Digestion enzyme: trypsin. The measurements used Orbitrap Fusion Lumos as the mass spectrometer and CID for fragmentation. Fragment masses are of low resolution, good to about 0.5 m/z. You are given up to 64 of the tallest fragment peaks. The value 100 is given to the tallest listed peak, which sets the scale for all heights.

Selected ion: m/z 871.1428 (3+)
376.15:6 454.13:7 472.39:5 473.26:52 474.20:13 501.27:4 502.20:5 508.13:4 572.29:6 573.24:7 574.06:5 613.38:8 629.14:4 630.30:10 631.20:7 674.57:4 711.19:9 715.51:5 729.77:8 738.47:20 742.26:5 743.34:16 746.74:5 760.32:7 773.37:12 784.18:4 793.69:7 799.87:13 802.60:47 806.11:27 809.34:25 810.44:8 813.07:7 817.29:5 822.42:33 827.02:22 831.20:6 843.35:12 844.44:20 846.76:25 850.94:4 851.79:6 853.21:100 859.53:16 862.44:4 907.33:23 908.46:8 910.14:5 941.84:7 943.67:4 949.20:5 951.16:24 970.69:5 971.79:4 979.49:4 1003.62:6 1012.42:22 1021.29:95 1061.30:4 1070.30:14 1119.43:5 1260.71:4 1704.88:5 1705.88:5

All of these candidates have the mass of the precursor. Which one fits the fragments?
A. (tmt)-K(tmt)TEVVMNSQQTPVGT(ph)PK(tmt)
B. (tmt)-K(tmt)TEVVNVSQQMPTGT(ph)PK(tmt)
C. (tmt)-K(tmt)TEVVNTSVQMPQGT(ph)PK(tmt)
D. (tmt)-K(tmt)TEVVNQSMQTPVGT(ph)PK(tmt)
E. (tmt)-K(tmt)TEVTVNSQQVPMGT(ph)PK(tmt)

Choice A, (tmt)-K(tmt)TEVVMNSQQTPVGT(ph)PK(tmt). Number of matched b and y ions: 19 for A, 10 for B, 10 for C, 17 for D and 7 for E.

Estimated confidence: very strong
Ion assignments:
376.15: y1
454.13: y6^2
473.26: y2
474.20: y2 iso1
613.38: y4-H3PO4
674.57: b8^2
711.19: y4
738.47: b9^2
799.87: y13-H3PO4^2
802.60: b10^2
809.34: y6-H3PO4
817.29: b3
844.44: b11-NH3^2 or b11-H2O^2
853.21: b11^2
907.33: y6
908.46: y6 iso1
951.16: b13^2
979.49: b14^2
1021.29: b15-H3PO4^2
1070.30: b15^2
1119.43: y8-NH3
1260.71: b7
1704.88: b11
1705.88: b11 iso1